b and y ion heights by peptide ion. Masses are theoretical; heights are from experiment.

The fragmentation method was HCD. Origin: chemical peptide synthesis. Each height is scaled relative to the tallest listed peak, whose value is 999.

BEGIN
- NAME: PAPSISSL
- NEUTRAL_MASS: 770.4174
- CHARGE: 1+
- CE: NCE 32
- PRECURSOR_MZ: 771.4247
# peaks
mass 169.097 | intensity 180 | ann b2+
mass 219.134 | intensity 50 | ann y2+
mass 266.150 | intensity 50 | ann b3+
mass 306.166 | intensity 60 | ann y3+
mass 353.182 | intensity 240 | ann b4+
mass 419.250 | intensity 40 | ann y4+
mass 466.266 | intensity 100 | ann b5+
mass 506.282 | intensity 20 | ann y5+
mass 553.298 | intensity 90 | ann b6+
mass 603.335 | intensity 999 | ann y6+
mass 640.330 | intensity 50 | ann b7+
mass 674.372 | intensity 120 | ann y7+
END

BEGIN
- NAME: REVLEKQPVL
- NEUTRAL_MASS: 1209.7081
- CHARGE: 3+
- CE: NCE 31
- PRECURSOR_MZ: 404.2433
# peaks
mass 132.102 | intensity 518 | ann y1+
mass 286.151 | intensity 229 | ann b2+
mass 328.223 | intensity 36 | ann y3+
mass 385.219 | intensity 566 | ann b3+
mass 442.253 | intensity 650 | ann b7++
mass 490.780 | intensity 169 | ann b8++
mass 498.303 | intensity 337 | ann b4+
mass 627.346 | intensity 614 | ann b5+
mass 755.441 | intensity 999 | ann b6+
mass 883.500 | intensity 144 | ann b7+
END

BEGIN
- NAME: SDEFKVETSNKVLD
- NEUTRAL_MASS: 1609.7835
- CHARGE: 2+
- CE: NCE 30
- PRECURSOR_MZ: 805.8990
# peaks
mass 203.066 | intensity 300 | ann b2+
mass 247.129 | intensity 240 | ann y2+
mass 332.109 | intensity 639 | ann b3+
mass 474.292 | intensity 90 | ann y4+
mass 479.177 | intensity 240 | ann b4+
mass 607.272 | intensity 90 | ann b5+
mass 633.304 | intensity 150 | ann b11++
mass 640.348 | intensity 80 | ann y11++
mass 682.838 | intensity 999 | ann b12++
mass 704.870 | intensity 140 | ann y12++
mass 706.341 | intensity 470 | ann b6+
mass 739.380 | intensity 599 | ann b13++
mass 776.415 | intensity 100 | ann y7+
mass 835.383 | intensity 230 | ann b7+
mass 905.457 | intensity 160 | ann y8+
mass 936.431 | intensity 150 | ann b8+
mass 1004.526 | intensity 140 | ann y9+
mass 1023.463 | intensity 90 | ann b9+
mass 1132.621 | intensity 120 | ann y10+
mass 1137.506 | intensity 120 | ann b10+
mass 1265.601 | intensity 170 | ann b11+
END

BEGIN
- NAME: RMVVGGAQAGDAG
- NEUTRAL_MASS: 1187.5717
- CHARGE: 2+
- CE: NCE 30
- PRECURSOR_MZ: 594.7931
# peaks
mass 147.076 | intensity 350 | ann y2+
mass 262.103 | intensity 80 | ann y3+
mass 288.149 | intensity 60 | ann b2+
mass 300.668 | intensity 60 | ann b6++
mass 319.125 | intensity 40 | ann y4+
mass 336.187 | intensity 420 | ann b7++
mass 387.217 | intensity 280 | ann b3+
mass 390.162 | intensity 110 | ann y5+
mass 400.216 | intensity 370 | ann b8++
mass 435.734 | intensity 440 | ann b9++
mass 464.245 | intensity 60 | ann b10++
mass 486.286 | intensity 480 | ann b4+
mass 518.221 | intensity 40 | ann y6+
mass 521.759 | intensity 140 | ann b11++
mass 543.307 | intensity 120 | ann b5+
mass 600.329 | intensity 330 | ann b6+
mass 671.366 | intensity 579 | ann b7+
mass 799.424 | intensity 999 | ann b8+
mass 802.369 | intensity 40 | ann y10+
mass 870.461 | intensity 350 | ann b9+
mass 927.483 | intensity 190 | ann b10+
mass 1042.510 | intensity 529 | ann b11+
END

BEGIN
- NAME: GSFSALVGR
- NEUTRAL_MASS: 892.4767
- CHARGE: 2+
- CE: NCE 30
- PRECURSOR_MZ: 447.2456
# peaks
mass 145.061 | intensity 80 | ann b2+
mass 175.119 | intensity 60 | ann y1+
mass 232.140 | intensity 170 | ann y2+
mass 292.129 | intensity 20 | ann b3+
mass 331.209 | intensity 260 | ann y3+
mass 375.219 | intensity 20 | ann y7++
mass 379.161 | intensity 30 | ann b4+
mass 444.293 | intensity 480 | ann y4+
mass 450.198 | intensity 20 | ann b5+
mass 515.330 | intensity 589 | ann y5+
mass 602.362 | intensity 999 | ann y6+
mass 749.430 | intensity 180 | ann y7+
END

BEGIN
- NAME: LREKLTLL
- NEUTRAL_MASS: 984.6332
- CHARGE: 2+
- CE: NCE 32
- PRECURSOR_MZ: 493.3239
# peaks
mass 132.102 | intensity 420 | ann y1+
mass 245.186 | intensity 629 | ann y2+
mass 264.169 | intensity 20 | ann b4++
mass 270.192 | intensity 100 | ann b2+
mass 320.711 | intensity 180 | ann b5++
mass 346.234 | intensity 40 | ann y3+
mass 371.235 | intensity 599 | ann b6++
mass 399.235 | intensity 110 | ann b3+
mass 427.777 | intensity 789 | ann b7++
mass 436.782 | intensity 470 | ann y7++
mass 527.330 | intensity 569 | ann b4+
mass 640.414 | intensity 999 | ann b5+
mass 716.455 | intensity 40 | ann y6+
mass 741.462 | intensity 799 | ann b6+
mass 854.546 | intensity 220 | ann b7+
mass 872.556 | intensity 100 | ann y7+
END

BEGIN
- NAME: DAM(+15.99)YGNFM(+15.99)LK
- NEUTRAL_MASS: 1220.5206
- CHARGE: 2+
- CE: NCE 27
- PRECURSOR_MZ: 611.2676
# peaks
mass 147.113 | intensity 140 | ann y1+
mass 187.071 | intensity 150 | ann b2+
mass 260.197 | intensity 110 | ann y2+
mass 334.107 | intensity 689 | ann b3+
mass 407.232 | intensity 100 | ann y3+
mass 444.718 | intensity 30 | ann y7++
mass 497.170 | intensity 40 | ann b4+
mass 518.236 | intensity 509 | ann y8++
mass 553.754 | intensity 70 | ann y9++
mass 554.192 | intensity 20 | ann b5+
mass 554.301 | intensity 130 | ann y4+
mass 668.344 | intensity 150 | ann y5+
mass 725.365 | intensity 979 | ann y6+
mass 815.303 | intensity 20 | ann b7+
mass 888.428 | intensity 999 | ann y7+
mass 962.338 | intensity 10 | ann b8+
mass 1035.464 | intensity 110 | ann y8+
END

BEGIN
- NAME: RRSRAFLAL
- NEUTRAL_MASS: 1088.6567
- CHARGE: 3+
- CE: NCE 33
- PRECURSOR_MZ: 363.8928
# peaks
mass 132.102 | intensity 999 | ann y1+
mass 157.108 | intensity 80 | ann b2++
mass 203.139 | intensity 260 | ann y2+
mass 278.675 | intensity 120 | ann b4++
mass 314.194 | intensity 130 | ann b5++
mass 387.728 | intensity 819 | ann b6++
mass 444.270 | intensity 789 | ann b7++
mass 479.788 | intensity 260 | ann b8++
END

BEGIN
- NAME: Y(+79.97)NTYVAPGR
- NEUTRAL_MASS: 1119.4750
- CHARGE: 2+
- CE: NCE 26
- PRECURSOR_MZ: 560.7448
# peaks
mass 175.119 | intensity 30 | ann y1+
mass 232.140 | intensity 30 | ann y2+
mass 329.193 | intensity 669 | ann y3+
mass 331.685 | intensity 10 | ann y6++
mass 358.080 | intensity 509 | ann b2+
mass 382.208 | intensity 20 | ann y7++
mass 400.230 | intensity 999 | ann y4+
mass 459.128 | intensity 230 | ann b3+
mass 499.299 | intensity 599 | ann y5+
mass 622.191 | intensity 50 | ann b4+
mass 662.362 | intensity 490 | ann y6+
mass 721.259 | intensity 70 | ann b5+
mass 763.410 | intensity 380 | ann y7+
mass 792.296 | intensity 30 | ann b6+
mass 877.453 | intensity 10 | ann y8+
END

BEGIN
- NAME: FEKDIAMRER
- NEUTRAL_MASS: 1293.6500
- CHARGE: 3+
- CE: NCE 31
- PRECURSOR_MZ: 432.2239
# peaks
mass 175.119 | intensity 150 | ann y1+
mass 277.118 | intensity 50 | ann b2+
mass 304.162 | intensity 20 | ann y2+
mass 331.674 | intensity 60 | ann y5++
mass 388.216 | intensity 649 | ann y6++
mass 445.729 | intensity 350 | ann y7++
mass 509.777 | intensity 999 | ann y8++
mass 520.240 | intensity 20 | ann b4+
mass 574.298 | intensity 679 | ann y9++
mass 591.303 | intensity 20 | ann y4+
mass 662.340 | intensity 50 | ann y5+
mass 775.424 | intensity 20 | ann y6+
mass 890.451 | intensity 30 | ann y7+
END

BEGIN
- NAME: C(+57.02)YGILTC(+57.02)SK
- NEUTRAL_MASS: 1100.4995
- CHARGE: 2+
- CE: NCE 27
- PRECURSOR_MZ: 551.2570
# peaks
mass 147.113 | intensity 40 | ann y1+
mass 234.145 | intensity 40 | ann y2+
mass 324.101 | intensity 210 | ann b2+
mass 381.123 | intensity 350 | ann b3+
mass 394.175 | intensity 90 | ann y3+
mass 494.207 | intensity 80 | ann b4+
mass 495.223 | intensity 280 | ann y4+
mass 608.307 | intensity 519 | ann y5+
mass 721.391 | intensity 130 | ann y6+
mass 778.413 | intensity 999 | ann y7+
mass 941.476 | intensity 110 | ann y8+
END

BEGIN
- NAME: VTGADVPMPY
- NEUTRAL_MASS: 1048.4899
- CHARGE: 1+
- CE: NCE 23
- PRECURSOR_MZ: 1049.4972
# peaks
mass 279.134 | intensity 509 | ann y2+
mass 410.174 | intensity 10 | ann y3+
mass 444.209 | intensity 100 | ann b5+
mass 507.227 | intensity 999 | ann y4+
mass 543.277 | intensity 290 | ann b6+
mass 606.296 | intensity 50 | ann y5+
mass 640.330 | intensity 40 | ann b7+
mass 721.323 | intensity 10 | ann y6+
mass 771.371 | intensity 340 | ann b8+
mass 849.381 | intensity 20 | ann y8+
mass 868.423 | intensity 20 | ann b9+
END

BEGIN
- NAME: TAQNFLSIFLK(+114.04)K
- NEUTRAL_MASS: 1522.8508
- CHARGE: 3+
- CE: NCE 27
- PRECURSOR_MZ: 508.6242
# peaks
mass 147.113 | intensity 40 | ann y1+
mass 173.092 | intensity 140 | ann b2+
mass 251.671 | intensity 10 | ann y3++
mass 301.151 | intensity 30 | ann b3+
mass 325.205 | intensity 170 | ann y4++
mass 381.747 | intensity 60 | ann y5++
mass 389.251 | intensity 260 | ann y2+
mass 415.194 | intensity 110 | ann b4+
mass 425.263 | intensity 30 | ann y6++
mass 481.805 | intensity 10 | ann y7++
mass 502.335 | intensity 410 | ann y3+
mass 555.340 | intensity 10 | ann y8++
mass 562.262 | intensity 390 | ann b5+
mass 612.361 | intensity 10 | ann y9++
mass 649.403 | intensity 999 | ann y4+
mass 675.346 | intensity 70 | ann b6+
mass 676.390 | intensity 80 | ann y10++
mass 711.909 | intensity 20 | ann y11++
mass 762.378 | intensity 60 | ann b7+
mass 762.487 | intensity 180 | ann y5+
mass 849.519 | intensity 599 | ann y6+
mass 875.462 | intensity 20 | ann b8+
mass 962.603 | intensity 60 | ann y7+
mass 1109.672 | intensity 30 | ann y8+
END

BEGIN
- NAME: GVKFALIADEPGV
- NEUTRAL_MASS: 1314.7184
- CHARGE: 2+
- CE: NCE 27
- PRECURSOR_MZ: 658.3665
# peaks
mass 175.108 | intensity 30 | ann y2+
mass 272.160 | intensity 999 | ann y3+
mass 401.203 | intensity 30 | ann y4+
mass 432.261 | intensity 20 | ann b4+
mass 503.298 | intensity 40 | ann b5+
mass 587.267 | intensity 80 | ann y6+
mass 616.382 | intensity 80 | ann b6+
mass 700.351 | intensity 30 | ann y7+
mass 729.466 | intensity 180 | ann b7+
mass 800.503 | intensity 50 | ann b8+
mass 915.530 | intensity 40 | ann b9+
mass 1044.572 | intensity 240 | ann b10+
END